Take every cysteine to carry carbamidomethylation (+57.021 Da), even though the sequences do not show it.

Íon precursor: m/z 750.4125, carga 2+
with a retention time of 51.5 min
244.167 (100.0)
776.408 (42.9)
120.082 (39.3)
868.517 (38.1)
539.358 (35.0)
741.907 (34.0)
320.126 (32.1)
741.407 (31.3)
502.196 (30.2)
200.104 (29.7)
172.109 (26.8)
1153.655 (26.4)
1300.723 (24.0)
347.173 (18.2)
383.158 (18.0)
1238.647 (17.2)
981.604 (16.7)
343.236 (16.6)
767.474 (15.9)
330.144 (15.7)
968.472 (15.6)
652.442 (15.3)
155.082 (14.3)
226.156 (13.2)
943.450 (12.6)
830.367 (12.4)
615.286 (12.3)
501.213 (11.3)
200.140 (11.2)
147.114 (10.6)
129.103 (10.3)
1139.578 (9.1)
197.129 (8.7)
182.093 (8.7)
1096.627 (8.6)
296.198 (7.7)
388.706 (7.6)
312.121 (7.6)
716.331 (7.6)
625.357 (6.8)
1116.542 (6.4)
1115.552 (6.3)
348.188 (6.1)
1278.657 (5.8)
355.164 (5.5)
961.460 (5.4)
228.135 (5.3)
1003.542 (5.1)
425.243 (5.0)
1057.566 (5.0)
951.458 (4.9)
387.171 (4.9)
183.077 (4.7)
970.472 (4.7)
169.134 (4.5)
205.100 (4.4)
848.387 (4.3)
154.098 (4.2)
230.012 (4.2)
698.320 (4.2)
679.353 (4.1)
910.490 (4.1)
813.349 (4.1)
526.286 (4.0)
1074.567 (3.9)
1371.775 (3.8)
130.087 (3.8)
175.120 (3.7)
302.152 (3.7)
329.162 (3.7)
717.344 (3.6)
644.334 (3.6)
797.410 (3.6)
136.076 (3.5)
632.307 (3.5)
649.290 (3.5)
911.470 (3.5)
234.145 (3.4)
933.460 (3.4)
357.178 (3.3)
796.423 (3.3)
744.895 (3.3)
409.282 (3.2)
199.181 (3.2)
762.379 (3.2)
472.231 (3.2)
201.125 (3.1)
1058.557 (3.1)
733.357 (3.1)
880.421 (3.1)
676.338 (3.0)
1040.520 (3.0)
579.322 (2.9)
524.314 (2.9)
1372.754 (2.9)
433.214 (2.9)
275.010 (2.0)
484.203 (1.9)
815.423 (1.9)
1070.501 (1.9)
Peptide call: QAFGDLTDLPVVPK
Match probability: 99%
Mods: none; Elemental formula: C69H110N16O21; Bond coverage: 11 of 13; Source protein: Cdc42 effector protein 4 (CDC42EP4, Q9H3Q1); Protein positions: 182-195; Species: Homo sapiens; Neutral mass: 1498.810 Da; Stretches of unproven order: Q1-A2, P10-V11
Explained peaks: 120.082 imm(F); 129.103 y1-H2O; 130.087 y1-NH3; 147.114 y1; 169.134 int. PV-CO; 172.109 a2; 182.093 b2-H2O; 183.077 b2-NH3; 197.129 int. PV; 200.104 b2; 205.100 int. FG; 226.156 y2-H2O; 244.167 y2; 296.198 int. PVV; 320.126 int. FGD; 329.162 b3-H2O; 330.144 b3-NH3; 343.236 y3; 347.173 b3; 387.171 b4-NH3; 409.282 int. LPVV; 425.243 int. DLPV; 501.213 b5-H2O; 502.196 b5-NH3; 539.358 y5; 615.286 b6-NH3; 632.307 b6; 652.442 y6; 716.331 b7-NH3; 733.357 b7; 741.407 p-H2O++; 741.907 p-NH3++; 767.474 y7; 830.367 b8-H2O; 848.387 b8; 868.517 y8; 943.450 b9-H2O; 961.460 b9; 981.604 y9; 1040.520 b10-H2O; 1096.627 y10; 1139.578 b11-H2O; 1153.655 y11; 1238.647 b12-H2O; 1300.723 y12

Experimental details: Taxon: Homo sapiens. Fragment ions were generated by HCD.